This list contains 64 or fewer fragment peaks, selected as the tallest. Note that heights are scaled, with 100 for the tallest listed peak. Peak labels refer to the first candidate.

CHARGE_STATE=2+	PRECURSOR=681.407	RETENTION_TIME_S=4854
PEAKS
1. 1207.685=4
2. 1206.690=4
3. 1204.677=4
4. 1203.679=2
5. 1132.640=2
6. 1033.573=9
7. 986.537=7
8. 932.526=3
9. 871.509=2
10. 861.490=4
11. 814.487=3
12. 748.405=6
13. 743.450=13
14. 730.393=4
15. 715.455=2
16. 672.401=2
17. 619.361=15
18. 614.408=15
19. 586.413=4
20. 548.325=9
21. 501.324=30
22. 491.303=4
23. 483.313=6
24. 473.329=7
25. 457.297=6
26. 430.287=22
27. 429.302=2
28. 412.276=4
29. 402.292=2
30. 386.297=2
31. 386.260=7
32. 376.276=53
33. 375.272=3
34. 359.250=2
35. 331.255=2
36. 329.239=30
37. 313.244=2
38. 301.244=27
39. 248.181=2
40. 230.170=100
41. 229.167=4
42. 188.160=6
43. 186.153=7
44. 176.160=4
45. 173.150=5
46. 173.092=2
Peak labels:
376.28,y1
491.30,y2
548.33,y3
619.36,y4
748.41,y5
861.49,y6
932.53,y7
1033.57,y8
329.24,b1
430.29,b2
501.32,b3
614.41,b4
743.45,b5
814.49,b6
871.51,b7
986.54,b8
359.25,y1-NH3
730.39,y5-H2O
412.28,b2-H2O
483.31,b3-H2O
301.24,a1
402.29,a2
473.33,a3
586.41,a4
715.46,a5
672.40,prec-H2O^2+
173.09,int TA
230.17,tag ion
Peptide candidates:
* [+229.1629]-VTAIEAGDK[+229.1629], 99%
Modifications: a TMT 6/10/11-plex tag on the N-terminus and a TMT 6/10/11-plex tag on K9
Molecular formula: C54[13C]8H106N12[15N]2O19
Calculated mass: 1360.7968 Da
Explained intensity: 85%
From protein: Cytochrome f (petA, Q4G3D7)
Residues: 207-215
Taxon: Emiliania huxleyi
Order not shown by the fragments: none

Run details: Organism: Emiliania huxleyi. Peptides were produced with trypsin as the protease. Instrument: Q Exactive HF (fragmentation by HCD).